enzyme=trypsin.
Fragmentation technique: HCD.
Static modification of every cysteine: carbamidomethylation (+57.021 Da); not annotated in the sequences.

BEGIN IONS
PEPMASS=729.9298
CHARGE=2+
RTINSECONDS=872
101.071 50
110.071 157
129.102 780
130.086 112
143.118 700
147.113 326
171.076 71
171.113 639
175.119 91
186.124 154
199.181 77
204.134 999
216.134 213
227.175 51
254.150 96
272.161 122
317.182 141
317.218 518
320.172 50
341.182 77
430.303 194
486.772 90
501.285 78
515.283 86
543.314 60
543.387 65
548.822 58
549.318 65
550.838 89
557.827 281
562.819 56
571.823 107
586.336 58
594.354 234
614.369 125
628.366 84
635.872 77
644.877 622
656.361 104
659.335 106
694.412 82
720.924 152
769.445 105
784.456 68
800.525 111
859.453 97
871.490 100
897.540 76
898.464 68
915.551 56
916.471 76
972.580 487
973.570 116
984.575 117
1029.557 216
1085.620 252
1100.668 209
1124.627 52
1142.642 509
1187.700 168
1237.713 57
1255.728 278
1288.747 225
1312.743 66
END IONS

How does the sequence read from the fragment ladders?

Given a precursor m/z of 729.9298 and a charge of 2+, the neutral mass equals 1457.845 Da.

y ladder, read from the C-terminal end, beginning with water plus a proton (19.018):
y1 147.113: +128.095 = K
y2 204.134: +57.021 = G
y3 317.218: +113.084 = L/I
y4 430.303: +113.085 = L/I
y5 543.387: +113.084 = L/I
y7 800.525: +257.138 = a gap that could be E + K, or R + T
y8 915.551: +115.026 = D
y9 972.580: +57.029 = G
y10 1100.668: +128.088 = K
y11 1187.700: +87.032 = S
y12 1288.747: +101.047 = T
What is left from the last y ion to MH+: 170.11 = a gap that could be A + V, or G + L/I

Here is the b series, read from the N-terminus and starting from a proton (1.007):
b2 171.113: +170.106 = a gap that could be A + V, or G + L/I
b3 272.161: +101.048 = T
b 659.335: +387.174 = a gap of unknown composition
b 916.471: +257.136 = a gap that could be A + W, or E + K, or R + T
b 1029.557: +113.086 = L/I
b 1142.642: +113.085 = L/I
b 1255.728: +113.086 = L/I
b 1312.743: +57.015 = G
Beyond the last b ion, up to the whole peptide (MH+, less water): 128.10 = K

Reading, N- to C-terminus: {170.106}TSKGD{257.136}LLLGK (unresolved stretches are given as masses). Leu and Ile weigh the same, so both are written L.

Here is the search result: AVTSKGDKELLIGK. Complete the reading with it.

Gap 170.106 -> AV (170.106)
Gap 257.136 -> KE (257.138)
Total: 1457.845 Da calculated, 1457.845 Da from the precursor.

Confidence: 99%
Fragment assignments: 129.10 y1-H2O+; 130.09 y1-NH3+; 143.12 a2+; 147.11 y1+; 171.11 b2+; 186.12 y2-H2O+; 199.18 internal-LL-CO; 204.13 y2+; 216.13 internal-SK; 227.18 internal-LL; 254.15 b3-H2O+; 272.16 b3+; 317.18 internal-TSK; 317.22 y3+; 341.18 b4-H2O+; 430.30 y4+; 515.28 b10++; 543.39 y5+; 550.84 y10++; 562.82 b11-H2O++; 571.82 b11++; 594.35 y11++; 628.37 b12++; 635.87 y12-H2O++; 644.88 y12++; 659.34 b7+; 694.41 y13++; 720.92 precursor-H2O++; 800.53 y7+; 897.54 y8-H2O+; 898.46 b9-H2O+; 915.55 y8+; 916.47 b9+; 972.58 y9+; 1029.56 b10+; 1100.67 y10+; 1124.63 b11-H2O+; 1142.64 b11+; 1187.70 y11+; 1237.71 b12-H2O+; 1255.73 b12+; 1288.75 y12+; 1312.74 b13+